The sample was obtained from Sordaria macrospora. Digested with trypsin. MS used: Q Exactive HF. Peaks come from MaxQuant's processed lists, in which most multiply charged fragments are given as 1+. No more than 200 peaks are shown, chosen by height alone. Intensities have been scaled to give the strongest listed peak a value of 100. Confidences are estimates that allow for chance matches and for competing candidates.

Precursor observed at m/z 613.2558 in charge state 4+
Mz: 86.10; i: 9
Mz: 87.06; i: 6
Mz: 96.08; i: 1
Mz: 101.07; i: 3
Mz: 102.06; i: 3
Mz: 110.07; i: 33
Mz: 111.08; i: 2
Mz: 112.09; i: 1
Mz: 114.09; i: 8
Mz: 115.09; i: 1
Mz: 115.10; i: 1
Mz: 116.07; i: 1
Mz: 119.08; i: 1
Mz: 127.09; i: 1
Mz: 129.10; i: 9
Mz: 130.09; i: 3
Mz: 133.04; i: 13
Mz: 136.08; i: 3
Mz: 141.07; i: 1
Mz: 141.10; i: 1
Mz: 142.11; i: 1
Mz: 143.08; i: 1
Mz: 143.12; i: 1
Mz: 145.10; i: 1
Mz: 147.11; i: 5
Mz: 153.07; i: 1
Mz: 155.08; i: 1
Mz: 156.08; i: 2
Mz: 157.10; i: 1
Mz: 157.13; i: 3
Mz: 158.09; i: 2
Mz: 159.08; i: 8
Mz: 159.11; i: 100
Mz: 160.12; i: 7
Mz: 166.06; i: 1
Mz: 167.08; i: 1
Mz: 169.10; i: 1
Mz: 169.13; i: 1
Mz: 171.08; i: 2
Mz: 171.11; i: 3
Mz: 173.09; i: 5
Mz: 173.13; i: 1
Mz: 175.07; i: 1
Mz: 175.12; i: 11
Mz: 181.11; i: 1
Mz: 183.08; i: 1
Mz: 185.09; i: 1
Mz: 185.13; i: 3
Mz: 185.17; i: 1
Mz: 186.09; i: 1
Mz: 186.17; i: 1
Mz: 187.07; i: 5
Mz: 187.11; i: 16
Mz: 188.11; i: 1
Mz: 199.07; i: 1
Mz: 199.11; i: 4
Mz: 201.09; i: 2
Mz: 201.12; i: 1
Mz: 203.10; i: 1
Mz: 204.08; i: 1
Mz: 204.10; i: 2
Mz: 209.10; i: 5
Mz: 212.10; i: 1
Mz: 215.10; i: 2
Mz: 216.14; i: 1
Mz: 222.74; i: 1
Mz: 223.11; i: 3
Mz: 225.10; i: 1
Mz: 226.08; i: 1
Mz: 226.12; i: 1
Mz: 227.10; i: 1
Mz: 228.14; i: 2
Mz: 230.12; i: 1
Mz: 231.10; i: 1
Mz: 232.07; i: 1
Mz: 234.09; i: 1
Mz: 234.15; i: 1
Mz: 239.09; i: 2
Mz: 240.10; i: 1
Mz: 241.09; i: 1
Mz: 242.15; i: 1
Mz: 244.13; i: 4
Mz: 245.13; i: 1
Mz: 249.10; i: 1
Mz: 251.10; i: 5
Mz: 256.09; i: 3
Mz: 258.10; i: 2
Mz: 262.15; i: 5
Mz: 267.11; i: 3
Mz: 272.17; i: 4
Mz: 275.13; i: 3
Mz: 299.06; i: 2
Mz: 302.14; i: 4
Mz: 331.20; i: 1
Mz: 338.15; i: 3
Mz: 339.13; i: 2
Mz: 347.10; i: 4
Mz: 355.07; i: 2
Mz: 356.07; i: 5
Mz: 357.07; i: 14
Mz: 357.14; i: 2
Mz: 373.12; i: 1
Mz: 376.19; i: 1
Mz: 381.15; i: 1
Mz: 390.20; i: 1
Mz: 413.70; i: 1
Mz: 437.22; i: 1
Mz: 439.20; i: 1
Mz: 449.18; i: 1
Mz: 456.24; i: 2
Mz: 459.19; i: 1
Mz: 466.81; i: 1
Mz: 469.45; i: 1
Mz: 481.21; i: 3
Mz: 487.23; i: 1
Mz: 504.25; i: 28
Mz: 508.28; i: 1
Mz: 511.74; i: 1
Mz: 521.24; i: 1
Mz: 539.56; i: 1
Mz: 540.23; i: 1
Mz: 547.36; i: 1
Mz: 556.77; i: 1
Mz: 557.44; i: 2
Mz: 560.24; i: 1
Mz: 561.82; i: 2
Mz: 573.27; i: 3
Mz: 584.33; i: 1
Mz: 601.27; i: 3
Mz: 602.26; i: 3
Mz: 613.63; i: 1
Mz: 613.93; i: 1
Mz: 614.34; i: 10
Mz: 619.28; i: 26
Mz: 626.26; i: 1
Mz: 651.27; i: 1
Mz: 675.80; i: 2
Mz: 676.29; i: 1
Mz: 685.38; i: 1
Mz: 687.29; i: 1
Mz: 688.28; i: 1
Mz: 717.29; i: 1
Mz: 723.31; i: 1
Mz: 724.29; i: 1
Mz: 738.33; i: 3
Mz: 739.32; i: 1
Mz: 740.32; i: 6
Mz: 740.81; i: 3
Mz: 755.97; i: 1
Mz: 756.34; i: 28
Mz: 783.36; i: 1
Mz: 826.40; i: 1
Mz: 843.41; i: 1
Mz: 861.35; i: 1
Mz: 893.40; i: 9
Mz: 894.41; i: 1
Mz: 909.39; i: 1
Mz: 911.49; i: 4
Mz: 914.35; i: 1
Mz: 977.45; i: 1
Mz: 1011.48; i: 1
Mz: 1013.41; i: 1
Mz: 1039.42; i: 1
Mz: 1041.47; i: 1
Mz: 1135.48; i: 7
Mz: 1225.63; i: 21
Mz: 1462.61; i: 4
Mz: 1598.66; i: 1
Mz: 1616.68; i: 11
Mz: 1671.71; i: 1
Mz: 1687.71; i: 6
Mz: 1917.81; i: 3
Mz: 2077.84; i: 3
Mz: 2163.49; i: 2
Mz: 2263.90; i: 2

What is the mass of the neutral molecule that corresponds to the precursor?
In daltons, 2448.994, from (m/z − 1.00728) × 4.

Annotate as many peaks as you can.
mz,ion
87.06,imm(N)
102.06,imm(E)
110.07,imm(H)
111.08,imm(H) M+1
112.09,imm(R-NH3)
133.04,imm(C(cam))
158.09,y1-NH3
159.08,int(DA-CO)
159.11,a2
160.12,a2 M+1
169.10,b2-H2O
173.09,int(EA-CO)
175.12,y1
181.11,int(AH-CO)
183.08,int(EA-H2O)
186.09,int(AN)
187.07,int(DA)
187.11,b2
188.11,b2 M+1
201.09,int(EA)
203.10,int(TE-CO)
204.08,int(AC[+57.0215]-CO)
209.10,int(AH)
215.10,int(VD)
231.10,int(TE)
232.07,int(AC[+57.0215])
249.10,int(HE-H2O)
262.15,y2
267.11,int(HE)
275.13,int(HH)
302.14,b3
338.15,int(EAH)
347.10,int(DAC[+57.0215])
376.19,y3
381.15,int(NEH)
437.22,int(AHEV)
439.20,int(TEAH)
481.21,int(HEVD)
487.23,y5-NH3
504.25,y5
539.56,y14^3
560.24,y10-NH3^2
601.27,y6-H2O
602.26,y6-NH3
619.28,y6
626.26,y11^2
675.80,y12^2
676.29,y12^2 M+1
738.33,y7-H2O
739.32,y7-NH3
740.32,y13^2
756.34,y7
893.40,y8
1039.42,y18^2
1462.61,y13-NH3
1598.66,y14-H2O
1616.68,y14
1687.71,y15
1917.81,y17
2077.84,y18
2263.90,y20

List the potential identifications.
SVDAC[+57.0215]TEAHEVDNEHHN[+0.9840]GANSR, 99%

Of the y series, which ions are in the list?
y1, y2, y3, y5, y6, y7, y8, y11, y12, y13, y14, y15, y17, y18 and y20.

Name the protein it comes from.
STI1 domain-containing protein (SMACR_01394, A0A8S8ZUE7), residues 471 to 492.

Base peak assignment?
At m/z 159.11 the ion is a2, which denotes the first 2 residues (SV), charge 1+, minus CO.